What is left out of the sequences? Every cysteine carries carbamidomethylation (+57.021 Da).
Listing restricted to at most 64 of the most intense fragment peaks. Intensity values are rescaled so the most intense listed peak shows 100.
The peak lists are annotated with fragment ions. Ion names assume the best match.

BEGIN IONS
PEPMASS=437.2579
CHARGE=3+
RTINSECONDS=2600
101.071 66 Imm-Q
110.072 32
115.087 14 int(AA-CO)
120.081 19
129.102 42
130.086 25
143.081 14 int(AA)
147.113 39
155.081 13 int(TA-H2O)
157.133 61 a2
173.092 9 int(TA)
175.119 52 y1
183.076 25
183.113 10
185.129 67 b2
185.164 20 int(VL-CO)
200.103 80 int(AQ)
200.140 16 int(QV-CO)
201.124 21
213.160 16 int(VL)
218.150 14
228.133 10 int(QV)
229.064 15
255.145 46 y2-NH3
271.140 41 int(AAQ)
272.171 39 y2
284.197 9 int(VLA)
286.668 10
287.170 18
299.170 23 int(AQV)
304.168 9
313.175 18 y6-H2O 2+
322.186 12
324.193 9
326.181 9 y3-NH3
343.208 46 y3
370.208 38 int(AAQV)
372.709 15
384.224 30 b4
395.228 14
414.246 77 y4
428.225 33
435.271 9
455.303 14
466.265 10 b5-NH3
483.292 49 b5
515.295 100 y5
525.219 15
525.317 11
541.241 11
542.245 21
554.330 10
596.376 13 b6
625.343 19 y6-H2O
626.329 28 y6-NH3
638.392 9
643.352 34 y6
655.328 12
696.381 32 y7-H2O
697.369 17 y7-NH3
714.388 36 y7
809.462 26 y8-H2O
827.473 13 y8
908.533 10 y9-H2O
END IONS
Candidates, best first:
1. IAAQVLAQTAAPR	firm
Mods: none
Formula: C57H100N18O17
Error: +0.4 ppm
Cleavages seen: 10 of 12
Protein match: FHA domain-containing protein (MXAN_0883, Q1DDX9)
Protein's organism: Myxococcus xanthus
Measured neutral mass: 1308.752 Da
Stretches of unproven order: I1-A2, A3-Q4

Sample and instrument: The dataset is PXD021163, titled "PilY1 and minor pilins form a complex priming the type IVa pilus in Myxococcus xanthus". The biological source of the sample is Myxococcus xanthus DK 1622. The sample: strain: DK1622 derivative. Proteolysis: trypsin. For these measurements the instrument was Q Exactive.